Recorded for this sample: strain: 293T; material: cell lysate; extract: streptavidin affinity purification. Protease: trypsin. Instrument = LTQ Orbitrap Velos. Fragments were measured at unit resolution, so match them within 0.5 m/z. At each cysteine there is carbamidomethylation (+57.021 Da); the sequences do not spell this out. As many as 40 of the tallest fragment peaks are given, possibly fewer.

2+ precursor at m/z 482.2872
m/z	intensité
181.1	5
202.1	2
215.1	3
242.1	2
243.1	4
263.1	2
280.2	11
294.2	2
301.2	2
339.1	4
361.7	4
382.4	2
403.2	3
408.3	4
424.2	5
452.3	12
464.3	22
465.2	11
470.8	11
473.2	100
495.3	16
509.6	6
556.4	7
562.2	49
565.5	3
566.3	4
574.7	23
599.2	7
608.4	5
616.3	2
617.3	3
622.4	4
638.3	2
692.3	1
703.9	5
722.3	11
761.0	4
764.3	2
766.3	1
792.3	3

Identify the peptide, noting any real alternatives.
QINLSNIR(+6.02)
Confidence: very high, 99%

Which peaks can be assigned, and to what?
y1 at 181.1; y2 at 294.2; y3 at 408.3; y4 at 495.3; y5 at 608.4; y6 at 722.3; b2 at 242.1; b5 at 556.4; b3-NH3 at 339.1; b4-NH3 at 452.3; b7-NH3 at 766.3; p-H2O²⁺ at 473.2